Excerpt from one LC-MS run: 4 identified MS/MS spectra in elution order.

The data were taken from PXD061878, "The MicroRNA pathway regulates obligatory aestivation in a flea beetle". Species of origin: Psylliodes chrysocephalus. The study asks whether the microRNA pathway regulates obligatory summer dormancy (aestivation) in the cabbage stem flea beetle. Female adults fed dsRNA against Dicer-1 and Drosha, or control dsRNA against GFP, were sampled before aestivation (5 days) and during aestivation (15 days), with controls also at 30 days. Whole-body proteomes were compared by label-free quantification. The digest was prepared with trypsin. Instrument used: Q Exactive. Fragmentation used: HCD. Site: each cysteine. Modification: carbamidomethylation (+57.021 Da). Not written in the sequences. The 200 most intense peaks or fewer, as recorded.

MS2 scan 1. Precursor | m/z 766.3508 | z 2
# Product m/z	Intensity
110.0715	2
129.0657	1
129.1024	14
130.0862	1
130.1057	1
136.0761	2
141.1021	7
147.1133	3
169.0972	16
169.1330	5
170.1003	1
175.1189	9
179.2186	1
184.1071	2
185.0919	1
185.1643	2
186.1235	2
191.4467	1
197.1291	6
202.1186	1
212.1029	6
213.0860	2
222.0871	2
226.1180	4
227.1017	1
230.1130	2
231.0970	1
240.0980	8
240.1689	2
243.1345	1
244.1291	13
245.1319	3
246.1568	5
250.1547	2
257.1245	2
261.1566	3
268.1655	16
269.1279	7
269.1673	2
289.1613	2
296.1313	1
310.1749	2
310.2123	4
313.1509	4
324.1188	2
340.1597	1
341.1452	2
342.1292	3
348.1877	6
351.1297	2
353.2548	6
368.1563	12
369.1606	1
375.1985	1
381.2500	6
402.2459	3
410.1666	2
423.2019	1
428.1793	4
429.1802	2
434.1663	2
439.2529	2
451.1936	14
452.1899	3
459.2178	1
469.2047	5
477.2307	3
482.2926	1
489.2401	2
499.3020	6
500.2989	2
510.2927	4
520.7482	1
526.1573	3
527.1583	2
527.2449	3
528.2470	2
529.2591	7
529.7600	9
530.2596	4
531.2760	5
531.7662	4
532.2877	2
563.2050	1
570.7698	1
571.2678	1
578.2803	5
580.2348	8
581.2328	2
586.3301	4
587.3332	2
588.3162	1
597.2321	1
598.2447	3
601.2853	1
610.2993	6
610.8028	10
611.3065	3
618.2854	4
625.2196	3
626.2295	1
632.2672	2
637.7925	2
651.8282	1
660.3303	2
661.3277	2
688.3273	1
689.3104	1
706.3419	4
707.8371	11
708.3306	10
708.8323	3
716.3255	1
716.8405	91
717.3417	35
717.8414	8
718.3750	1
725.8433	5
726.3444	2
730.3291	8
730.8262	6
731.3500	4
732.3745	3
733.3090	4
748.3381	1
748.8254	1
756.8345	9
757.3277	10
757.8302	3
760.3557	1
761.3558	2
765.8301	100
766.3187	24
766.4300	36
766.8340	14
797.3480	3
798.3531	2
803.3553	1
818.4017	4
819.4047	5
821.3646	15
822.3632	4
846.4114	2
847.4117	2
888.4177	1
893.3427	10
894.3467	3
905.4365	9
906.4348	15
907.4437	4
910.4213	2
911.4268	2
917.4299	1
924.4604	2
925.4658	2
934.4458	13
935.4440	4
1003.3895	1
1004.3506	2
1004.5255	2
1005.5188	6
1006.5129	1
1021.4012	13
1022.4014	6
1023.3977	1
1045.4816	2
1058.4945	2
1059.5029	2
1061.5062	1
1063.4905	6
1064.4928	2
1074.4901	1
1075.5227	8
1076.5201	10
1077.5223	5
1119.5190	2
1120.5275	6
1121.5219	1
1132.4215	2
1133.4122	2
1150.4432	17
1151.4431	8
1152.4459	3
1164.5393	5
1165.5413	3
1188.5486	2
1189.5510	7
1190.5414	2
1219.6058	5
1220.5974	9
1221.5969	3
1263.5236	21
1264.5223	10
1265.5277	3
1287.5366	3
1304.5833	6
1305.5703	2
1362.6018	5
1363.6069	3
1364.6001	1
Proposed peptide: (pyro)-QQQTEIDQTESNK
Confidence: 99%
Elemental formula: C61H98N18O28 | Bonds covered: 11 of 12 | Protein's organism: Psylliodes chrysocephalus
Assigned peaks: 129.1024 is y1-H2O; 130.0862 is y1-NH3; 130.1057 is y1-H2O M+1; 147.1133 is y1; 212.1029 is a2; 222.0871 is b2-H2O; 240.0980 is b2; 244.1291 is y2-NH3; 245.1319 is y2-NH3 M+1; 261.1566 is y2; 340.1597 is a3; 348.1877 is y3; 351.1297 is b3-NH3; 368.1563 is b3; 369.1606 is b3 M+1; 451.1936 is b4-H2O; 459.2178 is y4-H2O; 469.2047 is b4; 477.2307 is y4; 578.2803 is y5; 580.2348 is b5-H2O; 581.2328 is b5-H2O M+1; 598.2447 is b5; 637.7925 is y11-H2O²⁺; 688.3273 is y6-H2O; 689.3104 is y6-NH3; 706.3419 is y6; 803.3553 is y7-H2O; 821.3646 is y7; 822.3632 is y7 M+1; 917.4299 is y8-NH3; 934.4458 is y8; 935.4440 is y8 M+1; 1045.4816 is y9-H2O; 1063.4905 is y9; 1064.4928 is y9 M+1; 1164.5393 is y10; 1165.5413 is y10 M+1

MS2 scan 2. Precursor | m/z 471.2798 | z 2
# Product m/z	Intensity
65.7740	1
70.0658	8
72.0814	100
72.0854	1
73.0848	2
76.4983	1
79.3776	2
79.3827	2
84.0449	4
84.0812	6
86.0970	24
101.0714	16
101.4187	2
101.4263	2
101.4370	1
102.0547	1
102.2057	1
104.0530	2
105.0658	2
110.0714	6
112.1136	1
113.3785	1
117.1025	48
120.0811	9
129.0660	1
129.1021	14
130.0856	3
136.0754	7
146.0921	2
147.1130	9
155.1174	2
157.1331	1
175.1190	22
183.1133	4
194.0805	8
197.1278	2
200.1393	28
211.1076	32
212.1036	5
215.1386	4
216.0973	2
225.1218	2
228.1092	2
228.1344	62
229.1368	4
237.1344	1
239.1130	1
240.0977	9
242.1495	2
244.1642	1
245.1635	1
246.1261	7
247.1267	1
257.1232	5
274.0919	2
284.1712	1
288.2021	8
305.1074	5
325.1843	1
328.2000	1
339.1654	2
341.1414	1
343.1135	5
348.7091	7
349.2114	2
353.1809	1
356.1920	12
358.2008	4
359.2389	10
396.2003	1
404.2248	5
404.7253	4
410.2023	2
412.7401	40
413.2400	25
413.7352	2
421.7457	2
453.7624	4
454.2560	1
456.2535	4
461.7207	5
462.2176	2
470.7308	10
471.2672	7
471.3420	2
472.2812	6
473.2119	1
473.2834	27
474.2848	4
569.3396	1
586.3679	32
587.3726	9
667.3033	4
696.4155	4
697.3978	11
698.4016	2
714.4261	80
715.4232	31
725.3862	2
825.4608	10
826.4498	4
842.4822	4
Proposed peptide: VQQLNAIR
Confidence: 99%
Elemental formula: C40H72N14O12 | Bonds covered: 7 of 7 | Protein's organism: Psylliodes chrysocephalus
Assigned peaks: 72.0814 is imm. V; 73.0848 is imm. V M+1; 84.0449 is imm. Q-NH3; 86.0970 is imm. L/I; 101.0714 is imm. Q; 175.1190 is y1; 200.1393 is a2; 211.1076 is b2-NH3; 228.1344 is b2; 229.1368 is b2 M+1; 242.1495 is int(QL); 257.1232 is int(QQ); 288.2021 is y2; 328.2000 is a3; 339.1654 is b3-NH3; 356.1920 is b3; 359.2389 is y3; 421.7457 is y7²⁺; 456.2535 is y4-NH3; 473.2834 is y4; 474.2848 is y4 M+1; 569.3396 is y5-NH3; 586.3679 is y5; 587.3726 is y5 M+1; 697.3978 is y6-NH3; 698.4016 is y6-NH3 M+1; 714.4261 is y6; 715.4232 is y6 M+1; 825.4608 is y7-NH3; 842.4822 is y7

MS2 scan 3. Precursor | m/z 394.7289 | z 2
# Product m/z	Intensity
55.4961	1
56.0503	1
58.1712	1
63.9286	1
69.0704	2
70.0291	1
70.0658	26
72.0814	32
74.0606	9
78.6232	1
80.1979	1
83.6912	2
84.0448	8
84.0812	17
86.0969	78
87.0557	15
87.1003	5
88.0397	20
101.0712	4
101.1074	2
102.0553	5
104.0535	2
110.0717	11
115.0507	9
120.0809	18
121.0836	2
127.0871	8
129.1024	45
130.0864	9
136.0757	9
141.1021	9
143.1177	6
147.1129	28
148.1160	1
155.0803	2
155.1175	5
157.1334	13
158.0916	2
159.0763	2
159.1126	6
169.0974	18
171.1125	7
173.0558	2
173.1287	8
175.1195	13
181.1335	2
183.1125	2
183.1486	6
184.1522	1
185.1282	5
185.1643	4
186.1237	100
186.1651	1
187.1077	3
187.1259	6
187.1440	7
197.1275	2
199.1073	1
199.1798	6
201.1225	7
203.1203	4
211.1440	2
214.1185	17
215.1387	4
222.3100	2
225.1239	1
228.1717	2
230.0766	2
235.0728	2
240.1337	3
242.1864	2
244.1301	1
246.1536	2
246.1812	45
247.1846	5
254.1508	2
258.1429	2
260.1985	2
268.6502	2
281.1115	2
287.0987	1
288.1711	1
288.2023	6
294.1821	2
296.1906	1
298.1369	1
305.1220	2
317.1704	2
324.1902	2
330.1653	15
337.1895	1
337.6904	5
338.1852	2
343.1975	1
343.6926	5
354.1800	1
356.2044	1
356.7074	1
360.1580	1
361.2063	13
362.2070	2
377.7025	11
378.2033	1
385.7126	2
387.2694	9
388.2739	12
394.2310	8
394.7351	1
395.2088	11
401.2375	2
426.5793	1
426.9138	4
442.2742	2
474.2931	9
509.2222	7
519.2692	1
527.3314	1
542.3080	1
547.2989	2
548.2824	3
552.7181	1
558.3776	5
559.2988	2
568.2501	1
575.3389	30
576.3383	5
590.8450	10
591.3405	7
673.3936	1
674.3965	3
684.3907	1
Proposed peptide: NVTLDVK
Confidence: 99%
Elemental formula: C34H61N9O12 | Bonds covered: 5 of 6 | Protein's organism: Psylliodes chrysocephalus
Assigned peaks: 72.0814 is imm. V; 74.0606 is imm. T; 84.0812 is imm. K-NH3; 86.0969 is imm. L/I; 87.0557 is a1; 87.1003 is imm. L/I M+1; 88.0397 is imm. D; 101.1074 is imm. K; 129.1024 is y1-H2O; 130.0864 is y1-NH3; 147.1129 is y1; 148.1160 is y1 M+1; 173.1287 is int(VT-CO); 183.1125 is int(VT-H2O); 186.1237 is a2; 187.1259 is a2 M+1; 187.1440 is int(TL-CO); 197.1275 is int(TL-H2O); 201.1225 is int(VT); 214.1185 is b2; 215.1387 is int(TL); 228.1717 is y2-H2O; 246.1812 is y2; 247.1846 is y2 M+1; 288.1711 is y5²⁺; 298.1369 is b3-NH3; 330.1653 is int(TLD); 343.1975 is y3-H2O; 361.2063 is y3; 362.2070 is y3 M+1; 474.2931 is y4; 575.3389 is y5; 576.3383 is y5 M+1

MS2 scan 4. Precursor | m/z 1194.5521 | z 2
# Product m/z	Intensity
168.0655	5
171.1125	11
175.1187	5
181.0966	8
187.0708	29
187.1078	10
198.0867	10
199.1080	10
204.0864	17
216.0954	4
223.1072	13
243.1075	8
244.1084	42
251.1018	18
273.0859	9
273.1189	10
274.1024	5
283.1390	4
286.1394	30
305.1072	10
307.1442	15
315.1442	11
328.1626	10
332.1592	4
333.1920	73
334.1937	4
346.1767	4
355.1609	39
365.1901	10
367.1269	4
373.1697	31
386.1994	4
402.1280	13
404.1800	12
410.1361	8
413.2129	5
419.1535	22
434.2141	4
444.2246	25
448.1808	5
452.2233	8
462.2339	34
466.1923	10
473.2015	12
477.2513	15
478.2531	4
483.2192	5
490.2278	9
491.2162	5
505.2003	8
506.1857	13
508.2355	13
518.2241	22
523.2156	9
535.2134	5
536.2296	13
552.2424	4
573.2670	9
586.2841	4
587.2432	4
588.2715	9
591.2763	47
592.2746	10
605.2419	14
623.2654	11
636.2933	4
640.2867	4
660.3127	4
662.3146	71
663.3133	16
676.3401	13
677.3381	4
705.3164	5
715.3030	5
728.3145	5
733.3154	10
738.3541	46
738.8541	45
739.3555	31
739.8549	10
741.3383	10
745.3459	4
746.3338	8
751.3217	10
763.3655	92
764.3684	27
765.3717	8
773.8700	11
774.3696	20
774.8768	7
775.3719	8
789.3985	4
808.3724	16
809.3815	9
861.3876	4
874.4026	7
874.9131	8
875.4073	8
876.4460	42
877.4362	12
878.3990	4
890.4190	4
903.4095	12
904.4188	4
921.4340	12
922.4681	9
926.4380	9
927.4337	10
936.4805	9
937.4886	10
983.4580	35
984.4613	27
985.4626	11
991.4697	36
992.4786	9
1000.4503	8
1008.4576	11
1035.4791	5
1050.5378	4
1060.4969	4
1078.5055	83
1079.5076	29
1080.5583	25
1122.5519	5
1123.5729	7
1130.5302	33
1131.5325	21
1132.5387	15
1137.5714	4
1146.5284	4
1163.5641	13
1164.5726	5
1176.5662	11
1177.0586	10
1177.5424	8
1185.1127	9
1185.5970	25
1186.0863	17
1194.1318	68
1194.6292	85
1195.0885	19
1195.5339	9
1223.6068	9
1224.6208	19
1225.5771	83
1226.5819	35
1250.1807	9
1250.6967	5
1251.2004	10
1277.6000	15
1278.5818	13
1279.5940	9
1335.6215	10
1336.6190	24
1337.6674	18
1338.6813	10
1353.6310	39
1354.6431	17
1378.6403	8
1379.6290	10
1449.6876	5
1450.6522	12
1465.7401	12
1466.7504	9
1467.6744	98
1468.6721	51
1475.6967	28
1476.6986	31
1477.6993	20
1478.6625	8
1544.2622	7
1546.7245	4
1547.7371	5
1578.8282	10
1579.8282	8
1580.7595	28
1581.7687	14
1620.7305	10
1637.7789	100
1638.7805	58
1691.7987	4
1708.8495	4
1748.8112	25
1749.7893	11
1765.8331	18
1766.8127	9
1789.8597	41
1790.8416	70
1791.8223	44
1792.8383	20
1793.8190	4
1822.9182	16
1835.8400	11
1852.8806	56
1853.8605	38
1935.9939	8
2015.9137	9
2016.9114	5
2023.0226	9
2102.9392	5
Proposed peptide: GEVSYSQGLNQFSDLTAEEWK
Confidence: 99%
Elemental formula: C105H154N26O38 | Bonds covered: 18 of 20 | Protein's organism: Psylliodes chrysocephalus
Assigned peaks: 171.1125 is int(GL); 187.0708 is b2; 187.1078 is int(VS); 198.0867 is int(SQ-H2O); 216.0954 is int(SQ); 223.1072 is int(SY-CO); 243.1075 is int(NQ); 251.1018 is int(SY); 273.1189 is int(SQG); 286.1394 is b3; 333.1920 is y2; 334.1937 is y2 M+1; 355.1609 is b4-H2O; 373.1697 is b4; 413.2129 is int(QGLN); 444.2246 is y3-H2O; 462.2339 is y3; 466.1923 is int(SYSQ); 518.2241 is b5-H2O; 536.2296 is b5; 573.2670 is y4-H2O; 591.2763 is y4; 592.2746 is y4 M+1; 623.2654 is b6; 662.3146 is y5; 663.3133 is y5 M+1; 733.3154 is b7-H2O; 745.3459 is y6-H2O; 746.3338 is y6-NH3; 751.3217 is b7; 763.3655 is y6; 764.3684 is y6 M+1; 765.3717 is y6 M+2; 876.4460 is y7; 903.4095 is b9-H2O; 904.4188 is b9-H2O M+1; 921.4340 is b9; 991.4697 is y8; 992.4786 is y8 M+1; 1035.4791 is b10; 1060.4969 is y9-H2O; 1078.5055 is y9; 1079.5076 is y9 M+1; 1225.5771 is y10; 1226.5819 is y10 M+1; 1335.6215 is y11-H2O; 1336.6190 is y11-NH3; 1353.6310 is y11; 1354.6431 is y11 M+1; 1379.6290 is b13-H2O; 1450.6522 is y12-NH3; 1467.6744 is y12; 1468.6721 is y12 M+1; 1580.7595 is y13; 1581.7687 is y13 M+1; 1637.7789 is y14; 1638.7805 is y14 M+1; 1748.8112 is y15-NH3; 1765.8331 is y15; 1835.8400 is y16-NH3; 1852.8806 is y16; 2015.9137 is y17; 2016.9114 is y17 M+1